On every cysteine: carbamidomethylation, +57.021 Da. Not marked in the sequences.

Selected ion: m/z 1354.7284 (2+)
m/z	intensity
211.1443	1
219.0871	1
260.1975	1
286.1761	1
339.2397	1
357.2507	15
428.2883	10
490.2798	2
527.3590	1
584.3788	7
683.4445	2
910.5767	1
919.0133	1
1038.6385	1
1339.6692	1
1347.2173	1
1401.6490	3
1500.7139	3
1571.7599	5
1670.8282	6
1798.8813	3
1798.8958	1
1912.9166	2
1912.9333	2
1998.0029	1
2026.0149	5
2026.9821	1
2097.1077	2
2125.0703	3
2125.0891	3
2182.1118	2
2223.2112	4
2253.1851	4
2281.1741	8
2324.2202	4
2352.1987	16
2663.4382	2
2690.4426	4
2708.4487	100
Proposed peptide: TLAAEGLTDEERDVAVQNLVGVAPLK
Match probability: 99%
Modifications: none | Monoisotopic mass: 2707.4392 Da | Precursor error: +1.1 ppm | Share of listed intensity explained: 91% | Bonds covered: 15 of 25 | Protein's organism: Streptomyces rimosus | Precursor neutral mass: 2707.442 Da
Annotation:
260.1975 → y2
357.2507 → y3
428.2883 → y4
527.3590 → y5
584.3788 → y6
683.4445 → y7
910.5767 → y9
1038.6385 → y10
919.0133 → y17++
2223.2112 → y21
286.1761 → b3
1401.6490 → b13
1500.7139 → b14
1571.7599 → b15
1670.8282 → b16
1798.8813 → b17
1912.9166 → b18
2026.0149 → b19
2125.0703 → b20
2182.1118 → b21
2281.1741 → b22
2352.1987 → b23
339.2397 → y3-H2O
2253.1851 → a22
2324.2202 → a23
2708.4487 → parent
211.1443 → PL internal

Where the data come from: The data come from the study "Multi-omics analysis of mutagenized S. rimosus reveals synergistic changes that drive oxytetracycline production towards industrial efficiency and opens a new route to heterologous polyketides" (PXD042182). Sample origin: Streptomyces rimosus subsp. rimosus. Sample conditions: material: cells. The peptides come from proteins digested with trypsin. Instrument: Q Exactive HF. Fragments with a clear isotope pattern were recalculated as singly charged ions.